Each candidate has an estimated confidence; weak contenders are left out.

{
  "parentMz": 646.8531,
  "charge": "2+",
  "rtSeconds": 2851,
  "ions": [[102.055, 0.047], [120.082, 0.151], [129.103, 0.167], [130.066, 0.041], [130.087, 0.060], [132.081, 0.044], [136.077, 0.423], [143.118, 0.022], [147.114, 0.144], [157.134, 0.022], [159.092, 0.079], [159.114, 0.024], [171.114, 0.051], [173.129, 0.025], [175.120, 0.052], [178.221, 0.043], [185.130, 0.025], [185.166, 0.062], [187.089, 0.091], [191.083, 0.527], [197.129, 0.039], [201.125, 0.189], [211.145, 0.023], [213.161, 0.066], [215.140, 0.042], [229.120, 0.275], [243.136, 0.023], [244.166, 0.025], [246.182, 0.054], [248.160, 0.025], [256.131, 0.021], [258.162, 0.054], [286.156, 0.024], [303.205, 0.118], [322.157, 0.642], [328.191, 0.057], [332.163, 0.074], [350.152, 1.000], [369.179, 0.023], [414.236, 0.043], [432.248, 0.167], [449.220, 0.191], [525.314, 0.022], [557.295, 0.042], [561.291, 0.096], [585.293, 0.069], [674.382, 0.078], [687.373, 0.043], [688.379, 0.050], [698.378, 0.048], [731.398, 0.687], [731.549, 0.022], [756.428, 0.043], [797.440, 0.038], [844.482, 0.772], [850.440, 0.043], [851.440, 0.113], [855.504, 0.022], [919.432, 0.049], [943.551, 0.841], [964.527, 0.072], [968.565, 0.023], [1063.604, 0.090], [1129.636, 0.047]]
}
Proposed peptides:
- YWVIGLEEGVK (0.99)
Calculated mass: 1291.6812 Da
Error: +8.0 ppm
Cleavages seen: 10 of 10
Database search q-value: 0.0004
Cleavage: one end was not made by the enzyme
Residues the ladder does not order: none
Peaks accounted for: {"102.055": "E immonium", "129.103": "y1-H2O", "130.087": "y1-NH3", "136.077": "Y immonium", "143.118": "internal-IG-CO", "147.114": "y1", "159.092": "W immonium", "171.114": "internal-IG", "185.166": "internal-VI-CO", "213.161": "internal-VI", "215.140": "internal-LE-CO", "243.136": "internal-LE", "246.182": "y2", "258.162": "internal-WV-CO", "286.156": "internal-WV", "303.205": "y3", "322.157": "a2", "350.152": "b2", "414.236": "y4-H2O", "432.248": "y4", "449.220": "b3", "561.291": "y5", "674.382": "y6", "731.398": "y7", "844.482": "y8", "943.551": "y9", "1129.636": "y10"}

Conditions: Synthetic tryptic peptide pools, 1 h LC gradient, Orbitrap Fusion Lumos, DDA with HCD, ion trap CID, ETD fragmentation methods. These are HCD spectra. Origin: chemical peptide synthesis.